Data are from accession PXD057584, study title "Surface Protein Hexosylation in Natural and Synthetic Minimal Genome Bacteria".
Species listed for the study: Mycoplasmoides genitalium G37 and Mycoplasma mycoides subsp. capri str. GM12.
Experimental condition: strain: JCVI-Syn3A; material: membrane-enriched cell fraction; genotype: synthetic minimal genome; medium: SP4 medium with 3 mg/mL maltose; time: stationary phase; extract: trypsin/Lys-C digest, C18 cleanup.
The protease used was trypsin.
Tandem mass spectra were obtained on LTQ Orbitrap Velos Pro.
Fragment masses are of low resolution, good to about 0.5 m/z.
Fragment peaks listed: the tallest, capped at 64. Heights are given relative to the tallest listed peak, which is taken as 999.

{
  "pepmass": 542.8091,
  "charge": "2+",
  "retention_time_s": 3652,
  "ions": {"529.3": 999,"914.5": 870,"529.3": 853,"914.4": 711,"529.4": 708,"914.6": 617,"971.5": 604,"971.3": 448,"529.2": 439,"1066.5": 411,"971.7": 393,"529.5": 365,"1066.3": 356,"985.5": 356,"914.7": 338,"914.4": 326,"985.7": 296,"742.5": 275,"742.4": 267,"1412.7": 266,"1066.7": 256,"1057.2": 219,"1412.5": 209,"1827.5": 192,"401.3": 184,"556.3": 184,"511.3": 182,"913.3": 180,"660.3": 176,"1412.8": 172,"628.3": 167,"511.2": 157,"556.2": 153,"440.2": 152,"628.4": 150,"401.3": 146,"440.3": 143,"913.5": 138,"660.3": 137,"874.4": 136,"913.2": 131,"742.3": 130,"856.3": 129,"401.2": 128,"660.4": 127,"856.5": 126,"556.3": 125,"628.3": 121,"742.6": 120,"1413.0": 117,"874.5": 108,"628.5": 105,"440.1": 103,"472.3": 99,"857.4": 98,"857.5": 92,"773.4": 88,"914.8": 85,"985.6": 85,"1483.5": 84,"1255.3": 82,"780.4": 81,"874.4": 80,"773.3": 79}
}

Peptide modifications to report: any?
No modifications to list.

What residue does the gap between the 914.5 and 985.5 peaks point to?
Gap: 71.0 | Match: alanine (A) | Residue mass: 71.0

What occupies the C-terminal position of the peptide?
Arginine [R].

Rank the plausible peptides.
VAGDNVGALLR (confidence 99%)

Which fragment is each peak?
* 401.3 = y3 +LLR
* 472.3 = y4 +A
* 529.3 = y5 +G
* 628.3 = y6 +V
* 742.5 = y7 +N
* 914.5 = y9 +GD
* 985.5 = y10 +A
* 556.3 = b6
* 440.2 = b5-NH3
* 780.4 = b9-NH3

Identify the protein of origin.
Elongation factor Tu (tuf, Q6MU81, Mycoplasma mycoides), residues 271 to 281.

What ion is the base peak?
Peak m/z 529.3 -> y5: the last 5 residues (GALLR), charge 1+.

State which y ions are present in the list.
y3, y4, y5, y6, y7, y9 and y10.

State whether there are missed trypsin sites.
No, none.